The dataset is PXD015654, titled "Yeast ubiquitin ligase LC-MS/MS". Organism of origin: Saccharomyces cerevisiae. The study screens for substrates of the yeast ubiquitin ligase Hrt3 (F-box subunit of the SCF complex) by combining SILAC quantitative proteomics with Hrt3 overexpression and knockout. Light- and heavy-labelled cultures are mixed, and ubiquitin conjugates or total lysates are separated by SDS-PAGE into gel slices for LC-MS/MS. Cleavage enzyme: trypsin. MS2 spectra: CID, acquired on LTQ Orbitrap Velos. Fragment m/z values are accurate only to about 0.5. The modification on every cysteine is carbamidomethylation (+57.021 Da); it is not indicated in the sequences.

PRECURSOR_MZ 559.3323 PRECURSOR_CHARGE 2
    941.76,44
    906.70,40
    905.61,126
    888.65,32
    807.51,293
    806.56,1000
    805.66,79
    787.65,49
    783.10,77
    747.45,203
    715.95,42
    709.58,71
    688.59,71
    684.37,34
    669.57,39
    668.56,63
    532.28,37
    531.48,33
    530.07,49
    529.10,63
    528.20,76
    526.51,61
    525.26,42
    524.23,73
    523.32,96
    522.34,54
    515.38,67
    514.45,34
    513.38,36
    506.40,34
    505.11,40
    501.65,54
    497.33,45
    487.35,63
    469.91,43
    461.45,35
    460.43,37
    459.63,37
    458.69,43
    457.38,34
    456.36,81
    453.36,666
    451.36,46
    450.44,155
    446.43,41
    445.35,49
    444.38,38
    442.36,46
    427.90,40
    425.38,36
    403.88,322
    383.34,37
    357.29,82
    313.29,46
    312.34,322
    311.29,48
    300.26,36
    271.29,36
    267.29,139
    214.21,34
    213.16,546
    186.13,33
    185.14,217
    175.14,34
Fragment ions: 450.44 = y4+; 709.58 = y7+; 806.56 = y8+; 403.88 = y8++; 905.61 = y9+; 453.36 = y9++; 213.16 = b2+; 312.34 = b3+; 668.56 = b7+; 888.65 = y9-NH3+; 747.45 = b8-H2O+; 185.14 = a2+; 451.36 = y4+ iso1; 807.51 = y8+ iso1; 906.70 = y9+ iso1
Top hit: LVVPSGDPSLK[+6.0201] (confidence 98%)
Formula: C44[13C]6H86N12O16
Matched intensity: 62%
Backbone bonds with an ion: 4 of 10
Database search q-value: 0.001
Neutral mass: 1116.650 Da
Order not shown by the fragments: L1-V2, S5-D7, P8-K11